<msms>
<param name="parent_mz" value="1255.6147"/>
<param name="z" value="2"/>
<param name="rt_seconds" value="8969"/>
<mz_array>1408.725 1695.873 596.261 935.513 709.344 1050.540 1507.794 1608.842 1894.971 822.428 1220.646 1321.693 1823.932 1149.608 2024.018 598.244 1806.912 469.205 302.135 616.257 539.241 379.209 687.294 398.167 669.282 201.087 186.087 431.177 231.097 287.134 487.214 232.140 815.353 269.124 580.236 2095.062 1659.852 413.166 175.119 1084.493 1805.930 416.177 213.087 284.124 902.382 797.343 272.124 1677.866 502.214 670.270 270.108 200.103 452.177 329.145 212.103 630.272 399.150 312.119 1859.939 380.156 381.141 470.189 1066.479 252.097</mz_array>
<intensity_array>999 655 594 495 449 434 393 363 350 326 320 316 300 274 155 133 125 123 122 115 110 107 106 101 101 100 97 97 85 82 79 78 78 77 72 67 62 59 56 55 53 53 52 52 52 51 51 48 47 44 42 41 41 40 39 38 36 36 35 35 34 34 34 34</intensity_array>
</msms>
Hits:
  GQTEAEAQSTVSTAVDLLLGC(cam)FGR | 99%
Modifications: carbamidomethylation on C21
Chemical formula: C105H172N30O39S
Monoisotopic mass: 2509.2119 Da
Cleavages seen: 22 of 23
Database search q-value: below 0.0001
Protein: Arginase (arg1, A0A8C4DTM0)
Location: 304-327
Species: Dicentrarchus labrax
Neutral mass: 2509.215 Da
Residues the ladder does not order: G1-Q2
Interpreted peaks: 175.12 y1 | 186.09 b2 | 200.10 AQ internal | 201.09 EA internal | 213.09 TE-18 internal | 231.10 TE internal | 232.14 y2 | 269.12 b3-18 | 270.11 b3-17 | 272.12 AEA internal | 284.12 TEA-18 internal | 287.13 b3 | 302.14 TEA internal | 329.15 EAQ internal | 379.21 y3 | 398.17 b4-18 | 399.15 b4-17 | 416.18 b4 | 431.18 TEAE internal | 469.21 b5-18 | 470.19 b5-17 | 487.21 b5 | 539.24 y4 | 596.26 y5 | 598.24 b6-18 | 616.26 b6 | 669.28 b7-18 | 670.27 b7-17 | 687.29 b7 | 709.34 y6 | 797.34 b8-18 | 815.35 b8 | 822.43 y7 | 902.38 b9 | 935.51 y8 | 1050.54 y9 | 1084.49 b11-18 | 1149.61 y10 | 1220.65 y11 | 1321.69 y12 | 1408.73 y13 | 1507.79 y14 | 1608.84 y15 | 1677.87 y16-18 | 1695.87 y16 | 1805.93 y17-18 | 1806.91 y17-17 | 1823.93 y17 | 1894.97 y18 | 2024.02 y19 | 2095.06 y20

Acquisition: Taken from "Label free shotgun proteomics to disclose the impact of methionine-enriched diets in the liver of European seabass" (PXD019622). The sample was obtained from Dicentrarchus labrax. Sample details: material: liver; time: 85 days of feeding. The protease here was trypsin. The instrument was Q Exactive.